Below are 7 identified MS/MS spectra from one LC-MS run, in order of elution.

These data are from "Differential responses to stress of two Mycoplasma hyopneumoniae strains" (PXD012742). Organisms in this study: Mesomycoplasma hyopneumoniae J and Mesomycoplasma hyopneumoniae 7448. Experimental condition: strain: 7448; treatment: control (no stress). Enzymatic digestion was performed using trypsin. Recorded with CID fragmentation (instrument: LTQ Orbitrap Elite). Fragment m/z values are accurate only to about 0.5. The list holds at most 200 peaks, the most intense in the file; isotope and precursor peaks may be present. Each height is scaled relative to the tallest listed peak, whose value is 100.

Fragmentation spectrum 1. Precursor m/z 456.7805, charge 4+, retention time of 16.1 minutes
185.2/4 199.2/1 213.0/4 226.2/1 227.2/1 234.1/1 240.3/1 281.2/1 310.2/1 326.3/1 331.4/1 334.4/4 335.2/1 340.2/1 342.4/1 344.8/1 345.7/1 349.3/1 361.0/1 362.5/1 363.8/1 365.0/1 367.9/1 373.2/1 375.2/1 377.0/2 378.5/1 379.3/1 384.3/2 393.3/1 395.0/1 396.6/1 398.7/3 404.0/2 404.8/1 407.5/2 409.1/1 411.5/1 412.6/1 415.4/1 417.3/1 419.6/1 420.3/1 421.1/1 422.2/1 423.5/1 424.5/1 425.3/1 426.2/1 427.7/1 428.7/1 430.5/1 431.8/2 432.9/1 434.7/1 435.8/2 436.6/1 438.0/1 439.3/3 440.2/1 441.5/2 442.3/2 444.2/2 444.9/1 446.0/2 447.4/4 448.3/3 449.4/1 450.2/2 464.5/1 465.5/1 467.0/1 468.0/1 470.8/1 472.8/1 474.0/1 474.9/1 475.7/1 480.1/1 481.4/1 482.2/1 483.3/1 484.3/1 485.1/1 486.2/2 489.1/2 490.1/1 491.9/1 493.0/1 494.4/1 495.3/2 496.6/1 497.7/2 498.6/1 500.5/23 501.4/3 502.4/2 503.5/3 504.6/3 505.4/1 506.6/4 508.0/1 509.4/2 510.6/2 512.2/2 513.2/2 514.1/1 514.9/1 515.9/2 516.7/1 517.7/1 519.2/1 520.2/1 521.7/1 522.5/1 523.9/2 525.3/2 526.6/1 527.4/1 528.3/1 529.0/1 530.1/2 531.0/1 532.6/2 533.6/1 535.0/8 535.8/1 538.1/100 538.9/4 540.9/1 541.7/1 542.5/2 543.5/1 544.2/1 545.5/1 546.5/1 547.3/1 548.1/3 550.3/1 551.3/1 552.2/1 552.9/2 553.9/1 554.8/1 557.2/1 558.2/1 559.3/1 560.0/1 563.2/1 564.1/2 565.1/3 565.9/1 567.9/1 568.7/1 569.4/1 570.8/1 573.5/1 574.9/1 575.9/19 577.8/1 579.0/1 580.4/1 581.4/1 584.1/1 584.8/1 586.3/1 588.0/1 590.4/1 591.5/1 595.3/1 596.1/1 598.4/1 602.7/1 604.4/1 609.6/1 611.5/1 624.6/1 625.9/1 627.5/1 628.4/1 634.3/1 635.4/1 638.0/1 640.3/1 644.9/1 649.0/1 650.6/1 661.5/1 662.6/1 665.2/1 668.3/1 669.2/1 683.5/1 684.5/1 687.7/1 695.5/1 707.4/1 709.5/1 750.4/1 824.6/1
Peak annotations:
mz,ion
548.1,y(5)
538.1,y(16)^3
575.9,y(17)^3
213.0,b(2)
439.3,b(4)
530.1,y(5)-H2O
500.5,y(10)^2 or y(15)^3
531.0,y(5)-H2O iso1
Leading candidate: VLILEKGAPGGKLVSQSK
ID confidence: probable
Competing matches: none close

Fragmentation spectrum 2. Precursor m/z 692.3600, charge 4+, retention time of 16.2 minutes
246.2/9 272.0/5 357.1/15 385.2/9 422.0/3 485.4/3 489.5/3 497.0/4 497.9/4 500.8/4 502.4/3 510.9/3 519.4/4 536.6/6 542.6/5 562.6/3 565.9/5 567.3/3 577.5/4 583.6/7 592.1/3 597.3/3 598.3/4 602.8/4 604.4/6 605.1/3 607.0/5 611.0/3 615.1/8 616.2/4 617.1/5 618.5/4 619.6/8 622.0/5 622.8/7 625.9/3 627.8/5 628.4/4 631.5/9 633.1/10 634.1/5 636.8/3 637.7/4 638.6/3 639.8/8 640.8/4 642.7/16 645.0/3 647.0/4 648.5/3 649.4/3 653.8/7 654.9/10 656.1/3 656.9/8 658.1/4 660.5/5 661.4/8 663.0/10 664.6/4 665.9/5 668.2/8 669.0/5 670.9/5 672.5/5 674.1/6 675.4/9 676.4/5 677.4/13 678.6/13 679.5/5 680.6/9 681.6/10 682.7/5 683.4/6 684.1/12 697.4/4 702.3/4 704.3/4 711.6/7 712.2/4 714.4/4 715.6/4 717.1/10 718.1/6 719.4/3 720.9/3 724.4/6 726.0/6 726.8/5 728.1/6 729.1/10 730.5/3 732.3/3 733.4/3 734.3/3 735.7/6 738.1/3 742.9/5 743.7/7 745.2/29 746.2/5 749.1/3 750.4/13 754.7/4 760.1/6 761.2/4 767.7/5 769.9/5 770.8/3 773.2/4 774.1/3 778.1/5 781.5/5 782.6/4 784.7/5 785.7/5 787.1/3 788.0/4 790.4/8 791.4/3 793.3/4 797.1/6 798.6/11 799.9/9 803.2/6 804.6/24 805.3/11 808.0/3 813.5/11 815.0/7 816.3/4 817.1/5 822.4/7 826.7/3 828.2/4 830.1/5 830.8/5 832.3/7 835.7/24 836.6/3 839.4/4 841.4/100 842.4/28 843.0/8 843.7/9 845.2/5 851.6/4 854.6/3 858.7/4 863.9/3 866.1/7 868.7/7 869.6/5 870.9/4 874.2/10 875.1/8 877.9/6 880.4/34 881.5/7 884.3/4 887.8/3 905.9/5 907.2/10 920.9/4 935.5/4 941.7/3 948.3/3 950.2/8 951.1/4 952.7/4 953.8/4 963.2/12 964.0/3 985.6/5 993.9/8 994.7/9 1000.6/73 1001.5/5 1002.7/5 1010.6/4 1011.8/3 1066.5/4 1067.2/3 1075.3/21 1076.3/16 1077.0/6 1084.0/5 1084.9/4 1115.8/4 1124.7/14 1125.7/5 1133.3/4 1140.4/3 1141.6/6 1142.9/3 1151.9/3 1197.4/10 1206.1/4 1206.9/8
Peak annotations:
mz,ion
246.2,y(2)
745.2,y(13)^2
993.9,y(18)^2
663.0,y(18)^3
1075.3,y(19)^2
717.1,y(19)^3
1124.7,y(20)^2
750.4,y(20)^3
880.4,y(23)^3
963.2,b(17)^2
841.4,b(22)^3
357.1,y(3)-H2O
813.5,y(14)^2 or b(14)^2
Leading candidate: KNLYVYSGSEHPHLGQNPEKLEVK
ID confidence: confident
Competing matches: none close

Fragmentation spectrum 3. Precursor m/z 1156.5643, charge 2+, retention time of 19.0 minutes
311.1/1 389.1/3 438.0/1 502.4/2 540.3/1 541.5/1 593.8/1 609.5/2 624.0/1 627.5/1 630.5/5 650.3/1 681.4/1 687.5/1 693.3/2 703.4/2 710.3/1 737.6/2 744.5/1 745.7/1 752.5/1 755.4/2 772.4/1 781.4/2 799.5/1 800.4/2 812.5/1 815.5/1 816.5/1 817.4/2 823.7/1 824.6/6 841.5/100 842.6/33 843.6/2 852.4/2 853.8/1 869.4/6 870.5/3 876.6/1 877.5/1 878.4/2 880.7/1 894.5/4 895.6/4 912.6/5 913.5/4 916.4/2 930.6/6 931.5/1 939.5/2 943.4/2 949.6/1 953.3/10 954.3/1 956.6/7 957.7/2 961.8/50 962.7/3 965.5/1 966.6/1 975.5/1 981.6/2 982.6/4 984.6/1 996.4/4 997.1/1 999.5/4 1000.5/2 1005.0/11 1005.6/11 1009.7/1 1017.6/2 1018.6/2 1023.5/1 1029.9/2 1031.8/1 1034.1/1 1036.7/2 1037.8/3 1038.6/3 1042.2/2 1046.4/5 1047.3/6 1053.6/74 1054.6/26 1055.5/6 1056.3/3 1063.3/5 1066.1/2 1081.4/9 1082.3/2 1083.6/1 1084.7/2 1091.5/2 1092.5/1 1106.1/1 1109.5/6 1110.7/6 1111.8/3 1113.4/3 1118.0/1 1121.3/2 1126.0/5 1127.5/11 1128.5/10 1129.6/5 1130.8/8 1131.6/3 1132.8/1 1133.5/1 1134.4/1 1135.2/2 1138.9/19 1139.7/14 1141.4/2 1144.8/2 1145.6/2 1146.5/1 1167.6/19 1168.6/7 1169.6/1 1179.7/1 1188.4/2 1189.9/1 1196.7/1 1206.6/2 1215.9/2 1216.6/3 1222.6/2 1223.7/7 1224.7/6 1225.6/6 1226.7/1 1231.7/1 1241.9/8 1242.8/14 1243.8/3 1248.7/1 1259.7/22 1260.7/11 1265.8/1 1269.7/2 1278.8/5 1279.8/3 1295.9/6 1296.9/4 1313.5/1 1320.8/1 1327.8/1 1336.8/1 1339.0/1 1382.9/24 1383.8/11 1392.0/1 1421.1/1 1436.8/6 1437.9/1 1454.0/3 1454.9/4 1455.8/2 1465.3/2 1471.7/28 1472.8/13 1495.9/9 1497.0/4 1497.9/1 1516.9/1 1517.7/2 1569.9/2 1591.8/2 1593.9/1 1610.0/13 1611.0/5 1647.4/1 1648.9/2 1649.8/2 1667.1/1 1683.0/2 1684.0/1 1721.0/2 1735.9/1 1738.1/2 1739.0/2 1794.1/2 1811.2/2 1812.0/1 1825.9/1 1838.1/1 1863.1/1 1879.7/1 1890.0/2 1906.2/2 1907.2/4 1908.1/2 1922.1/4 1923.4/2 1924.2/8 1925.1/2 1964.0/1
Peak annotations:
mz,ion
389.1,y(3)
502.4,y(4)
630.5,y(5)
841.5,y(7)
956.6,y(8)
1053.6,y(9)
1167.6,y(10)
1295.9,y(11)
1382.9,y(12)
1495.9,y(13)
1610.0,y(14)
1738.1,y(15)
1922.1,y(17)
961.8,y(17)^2
1005.0,y(18)^2
703.4,b(7)
930.6,b(9)
1017.6,b(10)
1145.6,b(11)
1259.7,b(12)
1471.7,b(14)
1683.0,b(16)
1924.2,b(18)
824.6,y(7)-NH3
939.5,y(8)-NH3
1278.8,y(11)-NH3
912.6,b(9)-H2O
999.5,b(10)-H2O
1127.5,b(11)-H2O
1242.8,b(12)-NH3
842.6,y(7) iso1
931.5,b(9) iso1
957.7,y(8) iso1
1054.6,y(9) iso1
1128.5,b(11)-H2O iso1
1146.5,b(11) iso1
1168.6,y(10) iso1
1243.8,b(12)-NH3 iso1
1260.7,b(12) iso1
1279.8,y(11)-NH3 iso1
1296.9,y(11) iso1
1383.8,y(12) iso1
1472.8,b(14) iso1
1497.0,y(13) iso1
1611.0,y(14) iso1
1684.0,b(16) iso1
1739.0,y(15) iso1
1925.1,b(18) iso1
Leading candidate: TTTSPSQNLSQNPDPNQIDVR
ID confidence: confident
Competing matches: none close

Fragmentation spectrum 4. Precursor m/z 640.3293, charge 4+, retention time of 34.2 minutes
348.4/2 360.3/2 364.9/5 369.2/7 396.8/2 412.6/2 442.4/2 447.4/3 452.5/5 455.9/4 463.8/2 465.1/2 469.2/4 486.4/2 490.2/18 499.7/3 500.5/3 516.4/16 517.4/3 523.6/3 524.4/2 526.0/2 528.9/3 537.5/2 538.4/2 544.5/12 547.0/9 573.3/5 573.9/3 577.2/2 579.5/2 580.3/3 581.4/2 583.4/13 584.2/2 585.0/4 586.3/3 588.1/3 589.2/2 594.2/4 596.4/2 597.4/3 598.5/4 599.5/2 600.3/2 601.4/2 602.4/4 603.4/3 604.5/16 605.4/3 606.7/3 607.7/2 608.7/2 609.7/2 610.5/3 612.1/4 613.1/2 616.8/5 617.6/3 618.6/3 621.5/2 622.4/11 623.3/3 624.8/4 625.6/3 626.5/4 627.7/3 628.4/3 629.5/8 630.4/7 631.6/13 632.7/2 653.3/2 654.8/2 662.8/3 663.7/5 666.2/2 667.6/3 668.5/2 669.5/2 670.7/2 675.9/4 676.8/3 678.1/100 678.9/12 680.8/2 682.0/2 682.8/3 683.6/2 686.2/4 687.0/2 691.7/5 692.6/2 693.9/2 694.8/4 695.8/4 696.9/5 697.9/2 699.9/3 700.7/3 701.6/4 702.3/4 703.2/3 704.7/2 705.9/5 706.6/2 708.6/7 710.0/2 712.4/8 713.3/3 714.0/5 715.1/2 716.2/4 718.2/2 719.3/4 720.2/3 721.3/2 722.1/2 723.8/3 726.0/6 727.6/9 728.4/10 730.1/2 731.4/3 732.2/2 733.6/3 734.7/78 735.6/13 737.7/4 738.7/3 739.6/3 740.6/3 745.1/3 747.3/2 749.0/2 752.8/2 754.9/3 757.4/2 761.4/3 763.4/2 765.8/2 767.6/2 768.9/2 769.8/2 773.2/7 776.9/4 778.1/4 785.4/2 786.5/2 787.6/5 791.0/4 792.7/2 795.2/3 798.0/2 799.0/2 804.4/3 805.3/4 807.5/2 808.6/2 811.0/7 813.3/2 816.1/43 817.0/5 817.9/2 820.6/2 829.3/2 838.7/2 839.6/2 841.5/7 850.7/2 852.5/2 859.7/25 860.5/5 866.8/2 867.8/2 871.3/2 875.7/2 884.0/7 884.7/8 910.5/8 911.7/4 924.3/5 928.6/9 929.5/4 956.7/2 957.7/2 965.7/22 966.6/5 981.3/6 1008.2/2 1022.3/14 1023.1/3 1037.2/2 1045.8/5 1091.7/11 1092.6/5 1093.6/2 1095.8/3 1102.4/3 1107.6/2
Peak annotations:
mz,ion
516.4,y(4)
629.5,y(5)
604.5,y(10)^2
678.1,y(11)^2
734.7,y(12)^2
490.2,y(12)^3
816.1,y(13)^2
544.5,y(13)^3
859.7,y(14)^2
598.5,b(5)
928.6,b(8)
1091.7,b(9)
965.7,b(16)^2
1022.3,b(17)^2
517.4,y(4) iso1
599.5,b(5) iso1
929.5,b(8) iso1
Leading candidate: KLNLENESYIFDRSGYLFHGR
ID confidence: confident
Competing matches: none close

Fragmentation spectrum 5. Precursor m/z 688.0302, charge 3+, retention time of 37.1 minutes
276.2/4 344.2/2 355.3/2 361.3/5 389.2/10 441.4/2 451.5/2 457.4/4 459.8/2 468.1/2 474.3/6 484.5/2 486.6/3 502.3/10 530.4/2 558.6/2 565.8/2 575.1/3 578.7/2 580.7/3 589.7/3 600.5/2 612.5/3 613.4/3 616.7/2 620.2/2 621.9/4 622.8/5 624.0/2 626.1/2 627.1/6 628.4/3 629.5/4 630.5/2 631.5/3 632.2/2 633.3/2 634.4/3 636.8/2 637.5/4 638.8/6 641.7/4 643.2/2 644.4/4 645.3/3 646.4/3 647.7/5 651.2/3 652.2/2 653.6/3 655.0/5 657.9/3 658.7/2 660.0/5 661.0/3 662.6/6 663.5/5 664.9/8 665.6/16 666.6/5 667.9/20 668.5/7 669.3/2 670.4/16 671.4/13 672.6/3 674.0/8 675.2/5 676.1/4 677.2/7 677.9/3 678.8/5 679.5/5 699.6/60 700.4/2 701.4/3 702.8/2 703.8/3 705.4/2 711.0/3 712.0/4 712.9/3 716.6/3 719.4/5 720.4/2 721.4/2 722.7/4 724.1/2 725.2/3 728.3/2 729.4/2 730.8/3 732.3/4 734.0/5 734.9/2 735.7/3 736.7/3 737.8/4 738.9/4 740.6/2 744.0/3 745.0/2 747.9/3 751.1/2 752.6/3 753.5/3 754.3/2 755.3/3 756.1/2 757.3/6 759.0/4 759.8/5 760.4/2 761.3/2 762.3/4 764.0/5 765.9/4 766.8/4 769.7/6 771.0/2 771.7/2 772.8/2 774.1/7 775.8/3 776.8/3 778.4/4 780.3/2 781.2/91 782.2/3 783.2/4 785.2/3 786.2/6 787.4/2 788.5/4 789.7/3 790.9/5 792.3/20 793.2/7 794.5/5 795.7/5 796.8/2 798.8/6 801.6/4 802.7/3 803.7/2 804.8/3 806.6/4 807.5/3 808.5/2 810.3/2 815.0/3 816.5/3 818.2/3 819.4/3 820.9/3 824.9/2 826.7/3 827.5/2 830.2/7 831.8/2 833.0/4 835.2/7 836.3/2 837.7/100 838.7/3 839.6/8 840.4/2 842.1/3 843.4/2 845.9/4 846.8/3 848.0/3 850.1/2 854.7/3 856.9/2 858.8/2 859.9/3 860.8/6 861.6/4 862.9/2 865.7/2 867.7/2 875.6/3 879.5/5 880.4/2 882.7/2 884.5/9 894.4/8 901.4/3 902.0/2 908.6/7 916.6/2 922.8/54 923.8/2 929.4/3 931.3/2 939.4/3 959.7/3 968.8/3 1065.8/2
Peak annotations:
mz,ion
699.6,y(12)^2
781.2,y(13)^2
837.7,y(14)^2
894.4,y(15)^2
922.8,y(16)^2
276.2,b(3)
389.2,b(4)
502.3,b(5)
665.6,b(6)
884.5,y(7)-NH3
666.6,b(6) iso1
Leading candidate: AFGLLYPGVNEELEQARR
ID confidence: probable
Competing matches: none close

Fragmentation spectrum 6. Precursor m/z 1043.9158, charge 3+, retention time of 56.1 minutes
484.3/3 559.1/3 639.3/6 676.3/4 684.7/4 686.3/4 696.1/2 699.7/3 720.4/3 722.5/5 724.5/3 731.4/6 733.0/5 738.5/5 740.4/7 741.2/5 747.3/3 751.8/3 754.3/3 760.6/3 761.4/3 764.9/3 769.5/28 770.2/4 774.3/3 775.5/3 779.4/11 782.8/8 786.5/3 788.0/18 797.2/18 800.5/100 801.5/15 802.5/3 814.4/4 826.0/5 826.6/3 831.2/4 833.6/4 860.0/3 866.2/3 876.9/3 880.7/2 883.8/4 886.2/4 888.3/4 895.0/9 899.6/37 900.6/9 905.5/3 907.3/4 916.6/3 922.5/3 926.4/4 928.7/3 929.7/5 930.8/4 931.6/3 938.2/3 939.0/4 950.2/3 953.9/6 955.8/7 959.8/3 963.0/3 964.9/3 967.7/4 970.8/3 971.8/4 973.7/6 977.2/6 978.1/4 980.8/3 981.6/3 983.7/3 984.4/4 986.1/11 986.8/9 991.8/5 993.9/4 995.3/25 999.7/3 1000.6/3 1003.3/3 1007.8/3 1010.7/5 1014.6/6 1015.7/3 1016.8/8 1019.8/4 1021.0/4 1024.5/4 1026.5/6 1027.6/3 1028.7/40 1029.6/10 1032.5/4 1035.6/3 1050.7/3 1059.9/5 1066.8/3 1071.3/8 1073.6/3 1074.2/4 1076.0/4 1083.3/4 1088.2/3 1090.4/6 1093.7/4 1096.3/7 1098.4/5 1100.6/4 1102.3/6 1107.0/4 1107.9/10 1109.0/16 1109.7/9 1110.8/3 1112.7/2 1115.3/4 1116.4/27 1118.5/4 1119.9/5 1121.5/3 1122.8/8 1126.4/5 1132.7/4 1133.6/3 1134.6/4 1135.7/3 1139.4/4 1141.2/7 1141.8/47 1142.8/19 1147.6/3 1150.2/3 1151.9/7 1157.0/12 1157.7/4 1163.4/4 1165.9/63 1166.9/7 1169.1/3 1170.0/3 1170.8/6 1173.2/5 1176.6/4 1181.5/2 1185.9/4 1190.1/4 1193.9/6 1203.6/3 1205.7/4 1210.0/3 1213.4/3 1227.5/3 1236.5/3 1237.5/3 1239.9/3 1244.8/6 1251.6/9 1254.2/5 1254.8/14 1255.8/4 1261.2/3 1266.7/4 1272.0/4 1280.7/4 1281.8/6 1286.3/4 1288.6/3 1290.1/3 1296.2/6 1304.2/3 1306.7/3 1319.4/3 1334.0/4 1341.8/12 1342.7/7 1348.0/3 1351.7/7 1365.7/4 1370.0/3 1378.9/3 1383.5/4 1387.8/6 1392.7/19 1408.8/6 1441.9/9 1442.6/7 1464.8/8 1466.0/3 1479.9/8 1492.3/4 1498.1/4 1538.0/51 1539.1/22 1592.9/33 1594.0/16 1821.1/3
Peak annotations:
mz,ion
800.5,y(7)
899.6,y(8)
1028.7,y(9)
1141.8,y(10)
1254.8,y(11)
1341.8,y(12)
1538.0,y(14)
769.5,y(14)^2
1109.7,b(10)
1408.8,b(13)
1479.9,b(14)
1592.9,b(15)
797.2,b(15)^2
895.0,b(17)^2
995.3,b(19)^2
1116.4,b(21)^2
1165.9,b(22)^2
1392.7,b(26)^2
1441.9,b(27)^2
788.0,b(15)-H2O^2
986.1,b(19)-H2O^2
1157.0,b(22)-H2O^2
801.5,y(7) iso1
900.6,y(8) iso1
1029.6,y(9) iso1
1110.8,b(10) iso1
1142.8,y(10) iso1
1255.8,y(11) iso1
1342.7,y(12) iso1
1539.1,y(14) iso1
1594.0,b(15) iso1
Leading candidate: KVGM(ox)SQLFTTEGIAIPVSIIEVPENIVTK
ID confidence: confident
Competing matches: none close

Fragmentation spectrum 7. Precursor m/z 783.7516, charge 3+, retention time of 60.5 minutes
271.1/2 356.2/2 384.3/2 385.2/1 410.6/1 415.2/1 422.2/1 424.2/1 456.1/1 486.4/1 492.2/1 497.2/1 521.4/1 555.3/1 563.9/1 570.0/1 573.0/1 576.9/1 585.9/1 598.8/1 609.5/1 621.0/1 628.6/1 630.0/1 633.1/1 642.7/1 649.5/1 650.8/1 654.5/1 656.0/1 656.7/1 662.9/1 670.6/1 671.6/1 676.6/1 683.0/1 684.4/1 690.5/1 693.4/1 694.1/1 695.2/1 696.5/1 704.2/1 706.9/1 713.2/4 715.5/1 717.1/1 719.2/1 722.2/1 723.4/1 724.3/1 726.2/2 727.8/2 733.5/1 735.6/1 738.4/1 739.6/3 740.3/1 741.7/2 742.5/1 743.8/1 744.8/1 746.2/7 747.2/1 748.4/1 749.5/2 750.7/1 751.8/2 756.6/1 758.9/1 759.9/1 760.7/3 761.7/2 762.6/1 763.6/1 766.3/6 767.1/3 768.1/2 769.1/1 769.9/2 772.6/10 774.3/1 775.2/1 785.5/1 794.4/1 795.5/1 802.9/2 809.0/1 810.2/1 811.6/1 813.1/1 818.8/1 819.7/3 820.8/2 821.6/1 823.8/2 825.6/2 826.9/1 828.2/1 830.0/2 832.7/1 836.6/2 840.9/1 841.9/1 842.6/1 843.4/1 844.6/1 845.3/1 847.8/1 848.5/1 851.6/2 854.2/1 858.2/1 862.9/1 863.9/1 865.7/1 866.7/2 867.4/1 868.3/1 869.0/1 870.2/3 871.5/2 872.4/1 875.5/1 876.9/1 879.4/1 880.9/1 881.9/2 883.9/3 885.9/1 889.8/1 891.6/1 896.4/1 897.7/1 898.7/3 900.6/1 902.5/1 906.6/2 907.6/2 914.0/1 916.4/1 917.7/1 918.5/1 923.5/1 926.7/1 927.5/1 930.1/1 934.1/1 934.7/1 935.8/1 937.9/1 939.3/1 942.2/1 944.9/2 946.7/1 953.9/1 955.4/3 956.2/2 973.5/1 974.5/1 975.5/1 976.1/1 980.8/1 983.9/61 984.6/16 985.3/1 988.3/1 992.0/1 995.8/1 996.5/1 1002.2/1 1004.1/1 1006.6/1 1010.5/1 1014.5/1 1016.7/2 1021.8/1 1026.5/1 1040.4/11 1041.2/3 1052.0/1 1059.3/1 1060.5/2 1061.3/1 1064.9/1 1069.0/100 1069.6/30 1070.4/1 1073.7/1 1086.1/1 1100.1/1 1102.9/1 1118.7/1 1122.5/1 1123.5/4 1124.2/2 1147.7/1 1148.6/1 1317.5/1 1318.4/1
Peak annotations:
mz,ion
819.7,y(7)
739.6,y(13)^2
983.9,y(18)^2
1040.4,y(19)^2
1069.0,y(20)^2
271.1,b(3)
820.8,y(7) iso1
Leading candidate: NVGIGNDDSLFALVDGIVKFQK
ID confidence: probable
Competing matches: none close